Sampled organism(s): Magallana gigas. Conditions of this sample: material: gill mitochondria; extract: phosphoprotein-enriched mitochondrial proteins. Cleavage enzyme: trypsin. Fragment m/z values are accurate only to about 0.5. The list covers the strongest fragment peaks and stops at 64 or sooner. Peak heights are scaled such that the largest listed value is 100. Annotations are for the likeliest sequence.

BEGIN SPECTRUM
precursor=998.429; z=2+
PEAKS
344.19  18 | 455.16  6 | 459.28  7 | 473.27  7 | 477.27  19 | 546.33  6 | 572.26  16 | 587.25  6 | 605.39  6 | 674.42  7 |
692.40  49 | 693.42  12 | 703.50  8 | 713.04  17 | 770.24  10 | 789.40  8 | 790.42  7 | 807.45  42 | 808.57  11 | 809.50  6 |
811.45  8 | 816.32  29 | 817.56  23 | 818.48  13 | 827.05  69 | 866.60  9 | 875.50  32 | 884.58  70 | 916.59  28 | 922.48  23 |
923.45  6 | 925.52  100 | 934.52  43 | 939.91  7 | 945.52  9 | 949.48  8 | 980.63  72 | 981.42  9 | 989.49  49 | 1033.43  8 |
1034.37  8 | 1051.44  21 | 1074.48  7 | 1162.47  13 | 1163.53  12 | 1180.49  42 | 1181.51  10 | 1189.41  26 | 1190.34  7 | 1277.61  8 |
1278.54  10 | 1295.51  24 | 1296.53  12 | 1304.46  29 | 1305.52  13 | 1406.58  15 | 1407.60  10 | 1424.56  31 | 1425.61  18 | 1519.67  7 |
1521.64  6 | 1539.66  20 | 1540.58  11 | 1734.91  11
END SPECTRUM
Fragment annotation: y4 at 477.27, y5 at 605.39, y6 at 692.40, y7 at 807.45, y8 at 922.48, y9 at 1051.44, y10 at 1180.49, y11 at 1295.51, y12 at 1424.56, y12++ at 713.04, y13 at 1539.66, y13++ at 770.24, y14++ at 827.05, y15++ at 884.58, b3 at 344.19, b5 at 572.26, b7 at 816.32, b9 at 1074.48, b10 at 1189.41, b11 at 1304.46, b13 at 1519.67, b16++ at 925.52, y4-H2O at 459.28, y5-H2O at 587.25, y6-H2O at 674.42, y7-H2O at 789.40, y9-H2O at 1033.43, y10-H2O at 1162.47, y11-H2O at 1277.61, y11-NH3 at 1278.54, y12-H2O at 1406.58, y13-H2O at 1521.64, y15-H2O++ at 875.50, y16-H2O++ at 939.91, precursor-H2O++ at 989.49, y6 isotope at 693.42, y7 isotope at 808.57, y8 isotope at 923.45, y10 isotope at 1181.51, b10 isotope at 1190.34, y11 isotope at 1296.53, b11 isotope at 1305.52, y12 isotope at 1425.61, y13 isotope at 1540.58
Proposed peptide: VEDLDEDEEDDSKSKDK, high, 99%
Elemental formula: C79H126N20O40
Matched intensity: 76%
Bonds covered: 13 of 16
Precursor neutral mass: 1994.843 Da
Stretches of unproven order: V1-E2, S14-D16